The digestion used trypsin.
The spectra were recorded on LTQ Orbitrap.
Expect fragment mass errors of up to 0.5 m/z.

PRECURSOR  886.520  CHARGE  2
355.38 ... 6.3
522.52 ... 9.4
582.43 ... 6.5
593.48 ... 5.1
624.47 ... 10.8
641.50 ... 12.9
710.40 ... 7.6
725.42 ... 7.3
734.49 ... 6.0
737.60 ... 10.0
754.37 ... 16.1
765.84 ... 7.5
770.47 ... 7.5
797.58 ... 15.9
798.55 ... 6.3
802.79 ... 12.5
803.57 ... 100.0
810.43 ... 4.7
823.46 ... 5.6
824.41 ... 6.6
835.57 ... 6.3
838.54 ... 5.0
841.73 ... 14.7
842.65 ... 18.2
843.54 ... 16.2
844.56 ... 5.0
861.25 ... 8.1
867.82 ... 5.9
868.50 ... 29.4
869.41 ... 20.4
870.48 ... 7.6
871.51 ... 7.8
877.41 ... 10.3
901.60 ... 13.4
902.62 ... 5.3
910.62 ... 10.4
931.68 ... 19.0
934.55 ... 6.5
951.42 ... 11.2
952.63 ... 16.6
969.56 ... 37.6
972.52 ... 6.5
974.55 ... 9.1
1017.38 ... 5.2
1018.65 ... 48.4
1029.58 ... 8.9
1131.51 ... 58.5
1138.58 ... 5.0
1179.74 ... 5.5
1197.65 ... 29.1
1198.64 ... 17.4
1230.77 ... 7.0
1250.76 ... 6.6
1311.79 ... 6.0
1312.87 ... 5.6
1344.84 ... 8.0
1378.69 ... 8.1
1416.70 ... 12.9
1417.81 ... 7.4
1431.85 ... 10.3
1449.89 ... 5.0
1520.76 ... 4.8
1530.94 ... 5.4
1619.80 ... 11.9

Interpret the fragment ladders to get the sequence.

Neutral precursor mass: 1771.025 Da, from m/z 886.520 at charge 2+.

y ladder, starting at 19.018 for water plus a proton, read from the C-terminus:
y 522.52: +503.50 = residues not identified by this step
y 593.48: +70.96 = A
y 803.57: +210.09 = a gap that fits L/I + P (order open)
y 931.68: +128.11 = K/Q
y 1018.65: +86.97 = S
y 1131.51: +112.86 = L/I
y 1230.77: +99.26 = V
y 1344.84: +114.07 = N
y 1431.85: +87.01 = S
y 1530.94: +99.09 = V
Delta (MH+ - last y): 241.09 = a gap that fits K/Q + L/I (order open)

Reading from the N-terminal end, the b series starts at a proton (1.007):
b 641.50: +640.49 = residues not identified by this step
b 754.37: +112.87 = L/I
b 841.73: +87.36 = S
b 969.56: +127.83 = K/Q
b 1179.74: +210.18 = a gap that fits L/I + P (order open)
b 1250.76: +71.02 = A
b 1378.69: +127.93 = K/Q
b 1449.89: +71.20 = A
b 1520.76: +70.87 = A
b 1619.80: +99.04 = V
Last b ion to MH+ minus water: 134.22 = residues not identified by this step

These singly charged ions give only part of the sequence: <gap 241.09>VSNVLS(K/Q)<gap 210.18>A(K/Q)AAV<gap 134.22>. Read L as L or I.

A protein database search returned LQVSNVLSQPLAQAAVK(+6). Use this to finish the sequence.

- LQ: calculated 241.143, observed 241.09
- PL: calculated 210.137, observed 210.18
- K(+6): calculated 134.115, observed 134.22
Whole peptide: calculated 1771.030 Da, measured 1771.025.

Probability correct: 0.99
What each peak is:
y5: 522.52
y6: 593.48
b6-NH3: 624.47
b6: 641.50
b7-NH3: 737.60
b7: 754.37
y8: 803.57
b8-H2O: 823.46
b8-NH3: 824.41
b8: 841.73
prec-H2O^2+: 877.41
y9: 931.68
b9-H2O: 951.42
b9-NH3: 952.63
b9: 969.56
y10: 1018.65
y11: 1131.51
b11: 1179.74
y12: 1230.77
b12: 1250.76
y13: 1344.84
b13: 1378.69
y14: 1431.85
b14: 1449.89
b15: 1520.76
y15: 1530.94
b16: 1619.80